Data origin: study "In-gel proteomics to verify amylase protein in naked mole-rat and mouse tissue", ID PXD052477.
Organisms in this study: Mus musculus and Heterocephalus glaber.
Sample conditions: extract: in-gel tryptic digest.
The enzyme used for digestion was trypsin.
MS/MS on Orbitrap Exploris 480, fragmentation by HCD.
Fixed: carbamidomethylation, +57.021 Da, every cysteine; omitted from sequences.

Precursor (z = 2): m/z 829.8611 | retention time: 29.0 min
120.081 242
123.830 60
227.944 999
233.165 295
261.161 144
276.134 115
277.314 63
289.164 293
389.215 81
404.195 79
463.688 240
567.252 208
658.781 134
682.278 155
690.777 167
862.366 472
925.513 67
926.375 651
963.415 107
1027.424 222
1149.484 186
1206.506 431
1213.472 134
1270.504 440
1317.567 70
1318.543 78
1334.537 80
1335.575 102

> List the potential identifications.
IFQGGETPM[+15.9949]DYDGGR
ID confidence: 99%

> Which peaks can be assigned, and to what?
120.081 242 imm. F
123.830 60 ?
227.944 999 ?
233.165 295 a2
261.161 144 b2
276.134 115 FQ internal
277.314 63 ?
289.164 293 y3
389.215 81 b3
404.195 79 y4
463.688 240 y8(2+)
567.252 208 y5
658.781 134 ?
682.278 155 y6
690.777 167 y13-H2O(2+)
862.366 472 y8-CH4SO
925.513 67 ?
926.375 651 y8
963.415 107 y9-CH4SO
1027.424 222 y9
1149.484 186 y11-CH4SO
1206.506 431 y12-CH4SO
1213.472 134 y11
1270.504 440 y12
1317.567 70 ?
1318.543 78 ?
1334.537 80 ?
1335.575 102 ?

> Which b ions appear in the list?
b2 and b3.

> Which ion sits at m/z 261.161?
The peak at m/z 261.161 is the ion b2, which here means the first 2 residues (IF), charge 1+.